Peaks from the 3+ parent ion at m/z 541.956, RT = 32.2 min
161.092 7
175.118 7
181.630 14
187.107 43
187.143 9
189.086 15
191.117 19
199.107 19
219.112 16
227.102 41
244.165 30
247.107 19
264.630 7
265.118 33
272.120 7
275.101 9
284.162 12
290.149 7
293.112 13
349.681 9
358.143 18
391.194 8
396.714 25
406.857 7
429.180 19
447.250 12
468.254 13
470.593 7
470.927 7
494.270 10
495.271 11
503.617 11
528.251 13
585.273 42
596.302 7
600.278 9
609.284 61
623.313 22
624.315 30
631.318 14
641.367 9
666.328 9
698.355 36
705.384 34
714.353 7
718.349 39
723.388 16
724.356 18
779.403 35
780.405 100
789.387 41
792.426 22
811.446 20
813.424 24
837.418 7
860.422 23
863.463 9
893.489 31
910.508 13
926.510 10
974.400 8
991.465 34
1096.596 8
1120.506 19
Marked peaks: 175.118: y(1) | 391.194: y(3) | 528.251: y(4) | 264.630: y(4)++ | 585.273: y(5) | 698.355: y(6) | 349.681: y(6)++ | 811.446: y(7) | 910.508: y(8) | 705.384: y(12)++ | 470.593: y(12)+++ | 503.617: y(13)+++ | 272.120: b(3) | 714.353: b(6) | 813.424: b(7) | 926.510: b(8) | 1096.596: b(10) | 893.489: y(8)-NH3 | 447.250: y(8)-NH3++ | 187.107: a(2) | 470.927: y(12)+++ isotope
Rank 1: DVGAK(+57.02)WVILGHSER
Match confidence: 0.75
Could also be: something else (prob. 0.25)

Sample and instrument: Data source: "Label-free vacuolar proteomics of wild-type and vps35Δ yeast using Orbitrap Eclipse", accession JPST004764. The sample comes from Saccharomyces cerevisiae. The sample: strain: BY4741; material: isolated vacuoles; genotype: vps35 deletion; time: stationary phase. Digestion of the proteins employed trypsin. The fragmentation method was HCD, and the measurements were made on Orbitrap Eclipse.